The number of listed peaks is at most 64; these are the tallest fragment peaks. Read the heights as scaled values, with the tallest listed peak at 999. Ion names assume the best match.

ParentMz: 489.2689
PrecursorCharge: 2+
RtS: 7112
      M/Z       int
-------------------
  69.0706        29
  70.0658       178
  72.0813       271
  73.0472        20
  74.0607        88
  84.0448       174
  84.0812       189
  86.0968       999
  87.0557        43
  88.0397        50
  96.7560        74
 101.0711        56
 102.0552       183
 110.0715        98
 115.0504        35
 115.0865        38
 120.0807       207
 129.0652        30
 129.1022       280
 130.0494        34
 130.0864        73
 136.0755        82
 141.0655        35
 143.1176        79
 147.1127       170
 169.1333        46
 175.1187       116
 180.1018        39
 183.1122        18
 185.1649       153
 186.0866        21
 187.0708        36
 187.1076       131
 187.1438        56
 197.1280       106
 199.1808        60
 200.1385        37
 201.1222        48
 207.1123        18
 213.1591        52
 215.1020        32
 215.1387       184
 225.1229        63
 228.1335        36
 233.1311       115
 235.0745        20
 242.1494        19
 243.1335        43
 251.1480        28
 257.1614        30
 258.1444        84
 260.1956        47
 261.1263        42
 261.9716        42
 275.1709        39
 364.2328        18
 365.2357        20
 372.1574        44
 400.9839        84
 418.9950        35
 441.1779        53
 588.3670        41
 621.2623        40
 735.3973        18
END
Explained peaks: 147.1127 = y1+ +K, 275.1709 = y2+ +Q, 588.3670 = y5+ +SLI, 243.1335 = b2+ +EL, 129.1022 = y1-H2O+, 130.0864 = y1-NH3+, 257.1614 = y2-H2O+, 258.1444 = y2-NH3+, 225.1229 = b2-H2O+, 372.1574 = b3-H2O+, 102.0552 = a1+, 215.1387 = a2+, 84.0448 = immonium E-H2O, 84.0812 = immonium K-NH3, 86.0968 = immonium L/I, 101.0711 = immonium Q
Likeliest peptide: ELM(ox)SLIQK (prob. 98%)
Modifications: oxidation on M3 | Elemental formula: C42H76N10O14S | Monoisotopic mass: 976.5263 Da | Mass error: -3.1 ppm | Matched intensity: 47% | Cleavages seen: 4 of 7 | Protein: 30S ribosomal protein S3, chloroplastic (TRIADDRAFT_38207, B3S7B3) | Location: 69-76 | Neutral mass: 976.523 Da

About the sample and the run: The analysed material came from Trichoplax sp. H2. Recorded for this sample: material: whole animals. Protein cleavage by trypsin. MS2 spectra: HCD, acquired on Q Exactive.